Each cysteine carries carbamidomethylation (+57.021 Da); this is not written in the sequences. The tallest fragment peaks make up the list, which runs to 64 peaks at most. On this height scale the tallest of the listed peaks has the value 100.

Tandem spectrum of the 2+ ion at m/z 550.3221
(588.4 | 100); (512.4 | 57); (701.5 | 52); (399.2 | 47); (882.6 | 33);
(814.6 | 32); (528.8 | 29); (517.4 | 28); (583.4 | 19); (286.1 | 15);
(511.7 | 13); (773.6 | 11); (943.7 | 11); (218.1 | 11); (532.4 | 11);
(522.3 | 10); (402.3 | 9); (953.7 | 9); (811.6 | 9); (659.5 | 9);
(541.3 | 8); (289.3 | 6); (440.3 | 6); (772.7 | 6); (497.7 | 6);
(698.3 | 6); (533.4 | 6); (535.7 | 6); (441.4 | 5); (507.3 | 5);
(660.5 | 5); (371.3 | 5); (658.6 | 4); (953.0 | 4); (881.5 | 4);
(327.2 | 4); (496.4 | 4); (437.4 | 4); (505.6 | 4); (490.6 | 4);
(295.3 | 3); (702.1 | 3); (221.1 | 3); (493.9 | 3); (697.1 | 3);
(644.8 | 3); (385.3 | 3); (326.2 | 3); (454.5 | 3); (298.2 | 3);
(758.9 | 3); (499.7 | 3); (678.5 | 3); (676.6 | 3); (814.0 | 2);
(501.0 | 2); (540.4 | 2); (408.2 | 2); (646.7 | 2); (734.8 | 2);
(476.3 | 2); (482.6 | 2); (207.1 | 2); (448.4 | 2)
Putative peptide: (carb)-LELIADIAAK - fairly confident
Mods: carbamylation on the N-terminus
Intensity explained: 67%
Bond coverage: 9 of 9
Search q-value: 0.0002
Protein: Probable NADH-dependent butanol dehydrogenase 2 (yugK, O05240)
Protein positions: 355-364
Observed mass: 1098.630 Da
Residues the ladder does not order: none
What each peak is: 218.1 is y(2)+, 289.3 is y(3)+, 402.3 is y(4)+, 517.4 is y(5)+, 588.4 is y(6)+, 701.5 is y(7)+, 814.6 is y(8)+, 943.7 is y(9)+, 286.1 is b(2)+, 399.2 is b(3)+, 512.4 is b(4)+, 583.4 is b(5)+, 811.6 is b(7)+, 882.6 is b(8)+, 953.7 is b(9)+, 385.3 is y(4)-NH3+, 371.3 is a(3)+, 541.3 is prec-H2O++

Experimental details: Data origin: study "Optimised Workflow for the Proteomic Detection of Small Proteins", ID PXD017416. The sample material stems from Bacillus subtilis subsp. subtilis str. 168. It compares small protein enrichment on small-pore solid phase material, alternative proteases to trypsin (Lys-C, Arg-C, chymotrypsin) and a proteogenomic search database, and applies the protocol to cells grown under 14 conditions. Conditions of this sample: strain: 168 trp+; material: cells; extract: Lys-C digest; method: LTQ Orbitrap Elite, CID. Peptides were generated by digestion with trypsin. How were the ions fragmented? By CID. Fragment tolerance: 0.5 m/z.